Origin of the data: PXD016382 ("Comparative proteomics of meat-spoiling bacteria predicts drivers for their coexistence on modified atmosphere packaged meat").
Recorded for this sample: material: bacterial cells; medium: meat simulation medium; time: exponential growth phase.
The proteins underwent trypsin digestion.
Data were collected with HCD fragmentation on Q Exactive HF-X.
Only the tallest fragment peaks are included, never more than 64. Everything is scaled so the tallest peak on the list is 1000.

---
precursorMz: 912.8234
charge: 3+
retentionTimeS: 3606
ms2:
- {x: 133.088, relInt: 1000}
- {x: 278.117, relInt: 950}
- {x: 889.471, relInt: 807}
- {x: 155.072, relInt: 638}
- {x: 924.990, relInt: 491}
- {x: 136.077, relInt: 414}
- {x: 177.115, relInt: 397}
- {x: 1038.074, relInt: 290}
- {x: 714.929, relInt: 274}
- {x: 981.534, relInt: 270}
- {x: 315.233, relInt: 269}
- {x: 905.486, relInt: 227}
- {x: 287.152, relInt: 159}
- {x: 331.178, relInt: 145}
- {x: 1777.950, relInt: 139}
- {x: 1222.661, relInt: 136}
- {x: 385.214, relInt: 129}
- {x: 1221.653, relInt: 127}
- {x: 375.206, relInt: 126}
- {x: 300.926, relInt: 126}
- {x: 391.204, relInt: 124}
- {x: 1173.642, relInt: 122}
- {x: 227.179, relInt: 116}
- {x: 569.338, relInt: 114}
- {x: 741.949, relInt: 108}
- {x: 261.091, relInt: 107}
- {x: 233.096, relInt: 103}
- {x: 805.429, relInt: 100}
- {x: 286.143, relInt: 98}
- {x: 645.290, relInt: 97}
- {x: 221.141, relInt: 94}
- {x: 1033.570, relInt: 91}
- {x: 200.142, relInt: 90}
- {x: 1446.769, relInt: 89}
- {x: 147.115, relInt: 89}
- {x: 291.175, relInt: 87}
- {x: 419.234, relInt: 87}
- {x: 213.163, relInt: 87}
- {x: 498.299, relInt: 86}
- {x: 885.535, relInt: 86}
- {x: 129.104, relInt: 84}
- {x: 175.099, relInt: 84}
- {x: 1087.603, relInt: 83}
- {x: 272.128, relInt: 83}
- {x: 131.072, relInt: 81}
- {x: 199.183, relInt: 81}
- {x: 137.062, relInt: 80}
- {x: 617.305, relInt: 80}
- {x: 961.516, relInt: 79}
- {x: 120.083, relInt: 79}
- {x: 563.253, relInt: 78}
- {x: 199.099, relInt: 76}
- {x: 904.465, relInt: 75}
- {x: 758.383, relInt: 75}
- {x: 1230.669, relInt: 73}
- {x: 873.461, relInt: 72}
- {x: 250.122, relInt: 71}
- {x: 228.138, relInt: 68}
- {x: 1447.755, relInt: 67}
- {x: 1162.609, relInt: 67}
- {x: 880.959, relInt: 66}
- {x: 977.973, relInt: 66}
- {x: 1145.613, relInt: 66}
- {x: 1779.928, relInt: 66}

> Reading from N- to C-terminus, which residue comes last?
Lysine, K.

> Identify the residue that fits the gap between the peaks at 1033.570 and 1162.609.
Peak-to-peak difference 129.039; matches glutamate (E), residue mass 129.043.

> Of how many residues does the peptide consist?
Residue count: 25.

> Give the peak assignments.
b2 278.12, y16(2+) 889.47, y17(2+) 924.99, Y immonium 136.08, y19(2+) 1038.07, y18(2+) 981.53, y8 905.49, y6(2+) 331.18, y16 1777.95, b23-NH3(2+) 1222.66, int(IGDV) 385.21, y23-NH3(2+) 1221.65, b3 391.20, y22(2+) 1173.64, int(LL) 227.18, b2-NH3 261.09, y14(2+) 805.43, int(IGD) 286.14, b6-NH3 645.29, y9 1033.57, int(NI-CO) 200.14, y13 1446.77, y1 147.12, int(VL) 213.16, y1-H2O 129.10, y20(2+) 1087.60, int(GDV) 272.13, int(LL-CO) 199.18, F immonium 120.08, b5 563.25, b7-NH3 758.38, a2 250.12, int(NI) 228.14, y10 1162.61, y16-NH3(2+) 880.96, y10-NH3 1145.61

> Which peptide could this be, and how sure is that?
#1 YNIGDVLLAPAYGNLEKPFTGQVEK (99%)

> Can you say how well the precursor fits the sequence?
+11.4 ppm, based on a calculated m/z of 912.8130.

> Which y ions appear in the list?
y1, y6, y8, y9, y10, y13, y14, y16, y17, y18, y19, y20 and y22.

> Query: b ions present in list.
b2, b3 and b5.